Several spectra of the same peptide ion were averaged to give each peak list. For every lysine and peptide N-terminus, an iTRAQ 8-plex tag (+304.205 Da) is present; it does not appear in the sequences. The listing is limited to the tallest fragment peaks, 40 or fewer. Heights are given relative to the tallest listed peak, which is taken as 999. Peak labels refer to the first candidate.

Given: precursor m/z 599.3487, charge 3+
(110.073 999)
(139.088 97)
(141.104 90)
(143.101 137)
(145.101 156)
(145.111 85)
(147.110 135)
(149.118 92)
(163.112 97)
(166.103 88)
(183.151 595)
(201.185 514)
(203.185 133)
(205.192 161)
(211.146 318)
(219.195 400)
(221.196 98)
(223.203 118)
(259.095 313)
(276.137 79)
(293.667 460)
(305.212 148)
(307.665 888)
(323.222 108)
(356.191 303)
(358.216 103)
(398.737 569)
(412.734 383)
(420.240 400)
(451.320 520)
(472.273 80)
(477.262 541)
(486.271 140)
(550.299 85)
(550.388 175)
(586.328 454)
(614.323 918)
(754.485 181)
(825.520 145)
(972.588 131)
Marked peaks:
ion	m/z
y1+	451.320
y2+	550.388
y4+	754.485
y5+	825.520
y6+	972.588
b1+	420.240
b2+	477.262
b3+	614.323
b3++	307.665
b4++	356.191
b5++	412.734
b6++	486.271
b8++	550.299
a3+	586.328
int PL-CO	183.151
int PL	211.146
int FAG	276.137
int PLF	358.216
imm(H)	110.073
intact tag	305.212
Likeliest peptide: DGHPLFAGFVK
Chance of being right: 0.99
From protein: CTP synthase (pyrG, P0A7E5); Position in protein: 524-534; Taxon: Escherichia coli; Order not shown by the fragments: none

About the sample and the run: The sample was taken from Escherichia coli. Fragmented using HCD.